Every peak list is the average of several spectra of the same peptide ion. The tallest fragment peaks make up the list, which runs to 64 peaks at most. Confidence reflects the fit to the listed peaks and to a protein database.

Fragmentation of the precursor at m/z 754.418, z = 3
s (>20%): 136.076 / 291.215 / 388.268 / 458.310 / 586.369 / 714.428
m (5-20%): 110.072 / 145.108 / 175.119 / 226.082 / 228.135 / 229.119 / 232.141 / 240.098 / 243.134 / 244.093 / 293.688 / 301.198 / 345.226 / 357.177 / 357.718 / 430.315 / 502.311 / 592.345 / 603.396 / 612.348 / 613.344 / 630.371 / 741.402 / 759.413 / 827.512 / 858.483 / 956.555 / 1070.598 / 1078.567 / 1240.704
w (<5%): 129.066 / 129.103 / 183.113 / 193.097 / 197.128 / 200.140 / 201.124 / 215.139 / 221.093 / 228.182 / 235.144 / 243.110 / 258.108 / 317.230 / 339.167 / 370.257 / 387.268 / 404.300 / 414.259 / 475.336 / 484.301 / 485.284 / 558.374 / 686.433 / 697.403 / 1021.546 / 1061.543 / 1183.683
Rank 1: (itraq4)-SILQQLENLGYVEQNPK(itraq4) [confident]
Calculated mass: 2260.2307 Da | Intensity explained: 85% | Order not fixed by the main ion series: none
Peak assignments:
388.268 → y2
136.076 → imm(Y)
291.215 → y1
714.428 → b5
586.369 → b4
458.310 → b3
759.413 → y5
827.512 → b6
345.226 → b2
502.311 → y3
613.344 → y4-17
956.555 → b7
1070.598 → b8
858.483 → y6
145.108 → whole tag
1078.567 → y8
228.135 → int NL
226.082 → int EN-18
232.141 → b1
630.371 → y4
240.098 → int EQ-18
357.177 → int LEN
741.402 → y5-18
1240.704 → b10
430.315 → a3
229.119 → int VE
243.134 → int LE
244.093 → int EN
200.140 → int NL-28
201.124 → int VE-28
193.097 → int GY-28
484.301 → y3-18
370.257 → y2-18
1021.546 → y7
221.093 → int GY
1183.683 → b9
558.374 → a4
485.284 → y3-17
686.433 → a5
339.167 → int LEN-18
243.110 → int QN
258.108 → int EQ
1061.543 → y8-17
215.139 → int LE-28
697.403 → b5-17
317.230 → a2

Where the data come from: Species sampled: Plasmodium falciparum. Tandem mass spectra were obtained by HCD.